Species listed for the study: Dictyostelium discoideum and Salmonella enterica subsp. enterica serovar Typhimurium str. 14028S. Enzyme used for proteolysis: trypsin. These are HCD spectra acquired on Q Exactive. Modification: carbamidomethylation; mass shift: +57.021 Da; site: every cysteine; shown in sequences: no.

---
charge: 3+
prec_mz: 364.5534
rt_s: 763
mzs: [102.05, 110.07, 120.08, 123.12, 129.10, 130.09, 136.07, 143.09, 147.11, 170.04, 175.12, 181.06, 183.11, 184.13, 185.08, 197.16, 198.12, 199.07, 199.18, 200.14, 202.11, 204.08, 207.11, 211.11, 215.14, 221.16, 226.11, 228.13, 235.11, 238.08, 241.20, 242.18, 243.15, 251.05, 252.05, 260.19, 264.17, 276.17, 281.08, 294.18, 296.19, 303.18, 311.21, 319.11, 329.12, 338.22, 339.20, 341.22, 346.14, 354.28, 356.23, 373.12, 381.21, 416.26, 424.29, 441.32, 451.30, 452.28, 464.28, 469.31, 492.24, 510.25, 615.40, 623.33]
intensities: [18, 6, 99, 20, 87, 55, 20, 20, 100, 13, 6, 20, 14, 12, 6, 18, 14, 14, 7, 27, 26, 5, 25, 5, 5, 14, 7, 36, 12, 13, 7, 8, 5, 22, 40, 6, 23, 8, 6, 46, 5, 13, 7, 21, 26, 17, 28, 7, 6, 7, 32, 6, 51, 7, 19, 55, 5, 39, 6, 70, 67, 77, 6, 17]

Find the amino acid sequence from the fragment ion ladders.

The precursor's neutral mass is 1090.638 Da, given m/z 364.5534 and charge 3+.

The y series goes from the C-terminus, and its starting value is water plus a proton (19.018):
y1 147.11: +128.09 = K
y2 294.18: +147.07 = F
y3 381.21: +87.03 = S
y4 510.25: +129.04 = E
y5 623.33: +113.08 = L/I
Mass difference, last y ion to MH+: 468.32 = residues not identified by this step

Reading from the N-terminal end, the b series starts at a proton (1.007):
b2 242.18: +241.17 = possibly K + L/I (order not shown)
b3 356.23: +114.05 = N
b4 469.31: +113.08 = L/I

From these steps alone: (241.17 Da)NLLESFK. L is written for L/I.

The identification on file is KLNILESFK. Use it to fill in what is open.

KL weighs 241.179, for the gap of 241.17.
Calculated mass 1090.639 Da; observed 1090.638 Da.

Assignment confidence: 99%
Peak labels:
| m/z | ion |
|---|---|
| 147.11 | y1 |
| 294.18 | y2 |
| 381.21 | y3 |
| 510.25 | y4 |
| 623.33 | y5 |
| 242.18 | b2 |
| 356.23 | b3 |
| 469.31 | b4 |
| 129.10 | y1-H2O |
| 130.09 | y1-NH3 |
| 276.17 | y2-H2O |
| 492.24 | y4-H2O |
| 338.22 | b3-H2O |
| 339.20 | b3-NH3 |
| 451.30 | b4-H2O |
| 452.28 | b4-NH3 |
| 441.32 | a4 |
| 200.14 | LN-CO internal |
| 207.11 | SF-CO internal |
| 228.13 | LN internal |
| 235.11 | SF internal |
| 341.22 | LNI internal |
| 102.05 | immonium E |
| 120.08 | immonium F |